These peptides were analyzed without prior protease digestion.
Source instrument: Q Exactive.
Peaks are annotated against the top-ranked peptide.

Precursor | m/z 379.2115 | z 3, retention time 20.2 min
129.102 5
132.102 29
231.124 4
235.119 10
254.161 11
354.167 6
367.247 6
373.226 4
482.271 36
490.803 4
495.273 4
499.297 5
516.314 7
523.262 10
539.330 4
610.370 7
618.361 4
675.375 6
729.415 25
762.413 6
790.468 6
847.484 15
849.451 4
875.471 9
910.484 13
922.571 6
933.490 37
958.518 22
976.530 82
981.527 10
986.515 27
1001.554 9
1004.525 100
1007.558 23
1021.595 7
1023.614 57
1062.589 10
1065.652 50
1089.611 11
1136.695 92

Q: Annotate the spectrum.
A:
132.102 y1 +L
254.161 b2 +RP
367.247 b3 +L
482.271 b4 +D
610.370 b5 +K
933.490 b8 +HEG
1004.525 b9 +A
729.415 b6-H2O
986.515 b9-H2O
976.530 a9

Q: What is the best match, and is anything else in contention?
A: RPLDKHEGAL
Confidence in the match: almost certain, 99%